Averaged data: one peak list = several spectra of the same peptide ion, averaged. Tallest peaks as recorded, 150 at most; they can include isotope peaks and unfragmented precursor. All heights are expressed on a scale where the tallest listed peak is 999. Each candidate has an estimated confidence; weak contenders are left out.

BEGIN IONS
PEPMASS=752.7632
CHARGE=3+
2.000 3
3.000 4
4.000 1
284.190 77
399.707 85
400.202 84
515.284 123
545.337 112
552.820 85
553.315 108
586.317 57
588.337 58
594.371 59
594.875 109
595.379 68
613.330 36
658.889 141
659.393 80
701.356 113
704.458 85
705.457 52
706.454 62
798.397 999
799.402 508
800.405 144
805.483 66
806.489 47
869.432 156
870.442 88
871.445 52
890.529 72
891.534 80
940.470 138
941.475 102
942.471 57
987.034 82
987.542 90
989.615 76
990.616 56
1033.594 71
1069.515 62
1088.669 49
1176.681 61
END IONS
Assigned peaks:
515.284  y5
586.317  y6
701.356  y7
798.397  y8
399.707  y8++
869.432  y9
940.470  y10
1069.515  y11
987.034  y19++
284.190  b3
704.458  b7
890.529  b8
989.615  b9
1088.669  b10
400.202  y8++ isotope
705.457  b7 isotope
799.402  y8 isotope
800.405  y8 2nd isotope
870.442  y9 isotope
871.445  y9 2nd isotope
891.534  b8 isotope
941.475  y10 isotope
942.471  y10 2nd isotope
987.542  y19++ isotope
990.616  b9 isotope
Best match: LVAPPLLWVVVEAAPDAPATAR (firm)
Chemical formula: C106H170N26O28; Calculated monoisotopic mass: 2255.2678 Da; Intensity explained: 75%; Bonds covered: 12 of 21; Order not fixed by the main ion series: L1-A3, P4-L7, P18-R22

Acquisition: Sample from Zea mays. Fragmentation method: CID.